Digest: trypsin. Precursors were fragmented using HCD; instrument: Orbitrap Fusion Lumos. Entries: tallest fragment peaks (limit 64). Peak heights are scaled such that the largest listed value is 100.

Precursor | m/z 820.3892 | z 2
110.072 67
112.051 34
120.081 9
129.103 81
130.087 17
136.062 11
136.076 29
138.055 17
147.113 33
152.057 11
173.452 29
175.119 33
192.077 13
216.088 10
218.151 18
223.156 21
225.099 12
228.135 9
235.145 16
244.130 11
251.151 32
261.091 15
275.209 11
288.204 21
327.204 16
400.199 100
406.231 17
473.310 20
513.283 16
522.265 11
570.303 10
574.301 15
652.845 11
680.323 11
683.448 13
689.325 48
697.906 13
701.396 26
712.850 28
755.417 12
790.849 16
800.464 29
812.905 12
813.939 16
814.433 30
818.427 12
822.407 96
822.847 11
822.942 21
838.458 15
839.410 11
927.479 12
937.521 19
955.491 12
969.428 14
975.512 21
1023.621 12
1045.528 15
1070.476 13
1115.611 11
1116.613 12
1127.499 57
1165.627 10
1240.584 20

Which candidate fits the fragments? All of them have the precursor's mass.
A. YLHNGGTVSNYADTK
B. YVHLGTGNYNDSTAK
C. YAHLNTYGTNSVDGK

B

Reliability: secure, 99%
Annotation: [(110.072, "imm H"), (129.103, "y1-H2O"), (130.087, "y1-NH3"), (136.076, "imm Y"), (147.113, "y1"), (218.151, "y2"), (235.145, "a2"), (400.199, "b3"), (406.231, "y4"), (513.283, "b4"), (570.303, "b5"), (680.323, "y13-H2O²⁺"), (689.325, "y13²⁺"), (969.428, "y9"), (1070.476, "y10"), (1127.499, "y11"), (1240.584, "y12")]